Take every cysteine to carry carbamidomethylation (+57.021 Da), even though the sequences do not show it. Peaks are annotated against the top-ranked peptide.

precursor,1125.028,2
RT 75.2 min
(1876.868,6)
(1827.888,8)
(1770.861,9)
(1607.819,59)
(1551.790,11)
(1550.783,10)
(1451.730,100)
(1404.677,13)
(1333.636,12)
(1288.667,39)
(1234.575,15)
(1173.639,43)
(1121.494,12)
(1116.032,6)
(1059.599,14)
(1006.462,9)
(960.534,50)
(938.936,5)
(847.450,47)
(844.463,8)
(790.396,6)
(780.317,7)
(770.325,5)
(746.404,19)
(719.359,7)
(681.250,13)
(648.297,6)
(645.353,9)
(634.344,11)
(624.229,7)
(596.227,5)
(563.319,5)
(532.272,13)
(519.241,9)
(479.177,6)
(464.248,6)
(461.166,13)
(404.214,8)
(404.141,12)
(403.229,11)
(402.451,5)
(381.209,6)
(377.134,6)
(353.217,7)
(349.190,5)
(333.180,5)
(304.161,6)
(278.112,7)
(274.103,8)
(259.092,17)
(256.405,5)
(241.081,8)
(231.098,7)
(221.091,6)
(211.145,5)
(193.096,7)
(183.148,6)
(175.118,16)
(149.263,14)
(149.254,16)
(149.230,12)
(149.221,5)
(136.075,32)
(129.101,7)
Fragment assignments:
ion	m/z
Imm-Y	136.075
y1	175.118
internal YG-28	193.096
internal YG	221.091
a2	231.098
b2-18	241.081
b2	259.092
internal GYG	278.112
y2	304.161
y3	403.229
b3-18	404.141
b4-18	461.166
b4	479.177
y4	532.272
b5-18	624.229
y5	645.353
b6-18	681.250
y6	746.404
b7-18	780.317
y7	847.450
y8	960.534
y9	1059.599
parent-18^2	1116.032
y10	1173.639
y11	1288.667
y12	1451.730
y13	1550.783
y13 isotope	1551.790
y14	1607.819
y15	1770.861
y16	1827.888
First choice: EEYGYGVYDNVITTLEVER (99%)
Modifications: none; Chemical formula: C100H149N23O36; Bond coverage: 17 of 18; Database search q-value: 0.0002; Protein match: H(2)/formate:CoB-CoM heterodisulfide,ferredoxin reductase subunit A (hdrA, Q6LWL2); Protein positions: 339-357

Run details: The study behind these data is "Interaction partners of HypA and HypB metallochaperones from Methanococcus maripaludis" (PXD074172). The sample analysed here came from Methanococcus maripaludis. The sample: material: Strep-Tactin affinity-purified protein complexes. Cleaved with trypsin. Instrument | Orbitrap Fusion Lumos.